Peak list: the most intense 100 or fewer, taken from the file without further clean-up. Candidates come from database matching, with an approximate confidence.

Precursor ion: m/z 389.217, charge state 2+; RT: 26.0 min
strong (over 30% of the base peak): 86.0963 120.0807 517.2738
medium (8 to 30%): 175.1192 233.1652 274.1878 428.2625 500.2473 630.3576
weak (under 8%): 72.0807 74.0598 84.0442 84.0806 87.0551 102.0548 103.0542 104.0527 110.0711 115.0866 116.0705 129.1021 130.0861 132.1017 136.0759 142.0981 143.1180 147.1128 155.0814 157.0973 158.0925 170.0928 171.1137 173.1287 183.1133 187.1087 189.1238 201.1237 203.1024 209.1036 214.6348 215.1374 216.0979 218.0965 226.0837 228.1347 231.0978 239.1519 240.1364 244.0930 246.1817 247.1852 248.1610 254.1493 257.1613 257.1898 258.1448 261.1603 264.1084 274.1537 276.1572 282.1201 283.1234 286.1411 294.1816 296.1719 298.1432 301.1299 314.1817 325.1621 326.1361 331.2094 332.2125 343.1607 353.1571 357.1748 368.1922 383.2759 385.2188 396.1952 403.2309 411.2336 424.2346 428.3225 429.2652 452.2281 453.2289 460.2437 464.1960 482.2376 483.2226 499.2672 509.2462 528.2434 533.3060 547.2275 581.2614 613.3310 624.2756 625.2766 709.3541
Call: FIDGGLR
Match probability: 40%
Measured neutral mass: 776.419 Da
Ion assignments: 86.10 [immonium L/I] | 120.08 [immonium F] | 143.12 [internal GL-CO] | 158.09 [y1-NH3] | 171.11 [internal GL] | 175.12 [y1] | 228.13 [internal GGL] | 233.17 [a2] | 261.16 [b2] | 286.14 [internal IDG] | 343.16 [internal IDGG] | 385.22 [y4-NH3] | 499.27 [y5-H2O] | 500.25 [y5-NH3] | 517.27 [y5] | 613.33 [y6-NH3] | 630.36 [y6]
Further peaks fit a co-eluting peptide: SGHAVGDIPGVR [z=3] - 274.19 [y2] | 282.12 [b3] | 331.21 [y3] | 353.16 [b4] | 428.26 [y4] | 452.23 [b5] | 509.25 [b6] | 624.28 [b7]

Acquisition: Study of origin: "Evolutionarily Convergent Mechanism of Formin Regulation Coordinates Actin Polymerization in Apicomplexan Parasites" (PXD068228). The sample was prepared from Toxoplasma gondii ME49. Experimental condition: strain: ME49; extract: in-gel tryptic digest. Digested with trypsin. MS/MS acquired on Orbitrap Eclipse.